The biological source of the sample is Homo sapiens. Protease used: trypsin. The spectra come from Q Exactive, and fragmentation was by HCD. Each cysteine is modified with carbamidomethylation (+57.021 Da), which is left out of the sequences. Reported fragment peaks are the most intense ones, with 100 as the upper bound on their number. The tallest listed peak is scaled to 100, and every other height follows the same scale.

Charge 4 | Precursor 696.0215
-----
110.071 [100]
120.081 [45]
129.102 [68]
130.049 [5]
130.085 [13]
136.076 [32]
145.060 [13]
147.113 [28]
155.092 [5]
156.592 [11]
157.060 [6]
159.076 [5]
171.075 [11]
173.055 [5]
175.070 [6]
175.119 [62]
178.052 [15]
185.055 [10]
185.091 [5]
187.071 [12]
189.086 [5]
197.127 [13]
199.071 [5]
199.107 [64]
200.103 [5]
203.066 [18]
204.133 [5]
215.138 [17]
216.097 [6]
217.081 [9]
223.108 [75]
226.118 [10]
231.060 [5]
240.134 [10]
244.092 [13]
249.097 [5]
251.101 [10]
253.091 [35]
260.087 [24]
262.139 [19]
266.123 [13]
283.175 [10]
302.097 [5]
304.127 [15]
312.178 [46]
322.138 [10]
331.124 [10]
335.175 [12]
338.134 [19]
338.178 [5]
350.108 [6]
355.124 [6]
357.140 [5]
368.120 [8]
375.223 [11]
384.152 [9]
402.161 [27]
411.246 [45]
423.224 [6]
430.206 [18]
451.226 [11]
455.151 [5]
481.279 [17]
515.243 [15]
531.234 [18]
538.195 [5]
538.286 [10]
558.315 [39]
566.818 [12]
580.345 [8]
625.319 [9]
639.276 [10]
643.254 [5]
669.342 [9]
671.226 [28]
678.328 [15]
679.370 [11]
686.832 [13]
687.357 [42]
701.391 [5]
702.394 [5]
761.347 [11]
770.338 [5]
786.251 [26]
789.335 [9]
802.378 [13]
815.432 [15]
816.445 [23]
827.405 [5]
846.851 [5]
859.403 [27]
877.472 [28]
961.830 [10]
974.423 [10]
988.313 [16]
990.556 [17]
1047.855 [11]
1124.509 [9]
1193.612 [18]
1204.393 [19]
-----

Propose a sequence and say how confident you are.
HDDSTDDSDTDKSDGESDGDEFVHR - confident, 99%

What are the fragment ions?
ion	m/z
imm(H)	110.07
imm(F)	120.08
internal-DG-28	145.06
y2(2+)	156.59
internal-GE-28	159.08
internal-ST-18	171.08
internal-DG	173.06
internal-DS-28	175.07
y1	175.12
internal-DS-18	185.06
internal-GE	187.07
internal-ST	189.09
internal-TD-18	199.07
internal-DS	203.07
internal-TD	217.08
internal-DD	231.06
b2	253.09
internal-SDG	260.09
internal-DGE	302.10
y2	312.18
y5-18(2+)	335.18
b3-18	350.11
b3	368.12
y3	411.25
y7(2+)	430.21
b4	455.15
y9(2+)	531.23
b5-18	538.20
y4	558.32
y5-18	669.34
b6	671.23
y5	687.36
b7	786.25
y14(2+)	789.34
y6	802.38
y15(2+)	846.85
y7	859.40
b18(2+)	961.83
y8	974.42
b9	988.31
b20(2+)	1047.86
b11	1204.39

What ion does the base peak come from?
m/z 110.071 is labelled imm(H), which refers to the immonium ion of histidine.

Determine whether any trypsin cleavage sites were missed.
1 in total, after K12.

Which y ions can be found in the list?
y1, y2, y3, y4, y5, y6, y7, y8, y9, y14 and y15.

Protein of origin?
WW domain-binding protein 11 (WBP11, Q9Y2W2), residues 267 to 291.